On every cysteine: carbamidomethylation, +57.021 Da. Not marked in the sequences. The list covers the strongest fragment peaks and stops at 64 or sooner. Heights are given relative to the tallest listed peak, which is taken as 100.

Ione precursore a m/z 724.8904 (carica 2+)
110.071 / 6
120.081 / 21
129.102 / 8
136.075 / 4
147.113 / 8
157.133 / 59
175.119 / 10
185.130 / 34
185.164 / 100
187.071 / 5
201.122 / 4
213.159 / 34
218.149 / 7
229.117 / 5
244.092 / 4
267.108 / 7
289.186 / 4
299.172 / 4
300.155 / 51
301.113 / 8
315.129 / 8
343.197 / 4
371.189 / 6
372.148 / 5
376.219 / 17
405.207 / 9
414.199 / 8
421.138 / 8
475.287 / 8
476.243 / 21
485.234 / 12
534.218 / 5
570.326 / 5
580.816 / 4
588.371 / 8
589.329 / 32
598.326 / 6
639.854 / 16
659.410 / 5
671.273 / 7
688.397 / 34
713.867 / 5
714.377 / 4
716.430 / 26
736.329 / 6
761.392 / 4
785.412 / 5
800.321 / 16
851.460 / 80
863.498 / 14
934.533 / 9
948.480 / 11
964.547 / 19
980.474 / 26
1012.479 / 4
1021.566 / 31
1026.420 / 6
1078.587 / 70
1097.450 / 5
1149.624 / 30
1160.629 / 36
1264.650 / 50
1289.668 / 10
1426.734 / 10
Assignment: ALDAGGLYVIATER (99%)
Modified residues: none | Error: -0.6 ppm | Share of listed intensity explained: 54% | Bond coverage: 11 of 13 | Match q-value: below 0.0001 | Order taken from the database: A1-L2, T12-E13
Peak annotations:
Imm-Y: 136.075
a2: 157.133
y1: 175.119
b2: 185.130
internal DA: 187.071
internal LD-CO: 201.122
internal LD: 229.117
internal DAG: 244.092
internal AGGL: 299.172
b3: 300.155
internal DAGG: 301.113
a4: 343.197
b4: 371.189
y3: 405.207
y4: 476.243
b6: 485.234
y5: 589.329
y6: 688.397
y7: 851.460
y8: 964.547
y9: 1021.566
y10: 1078.587
y11: 1149.624
y12: 1264.650
Further peaks fit a co-eluting peptide: VLSDM[+15.9949]AIHEPEAFGALVSAAK (3+, m/z 724.70): y1 147.113, b2 213.159, y2 218.149, y3 289.186, y4 376.219, y5 475.287, y6 588.371, y7 659.410, y8 716.430, y9 863.498, y10 934.533, b9 1012.479, y12 1160.629, y13 1289.668, y14 1426.734

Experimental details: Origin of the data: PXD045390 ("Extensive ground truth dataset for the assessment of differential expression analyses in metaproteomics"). Peptides were produced with trypsin as the protease. Acquired on Orbitrap Exploris 480 with HCD.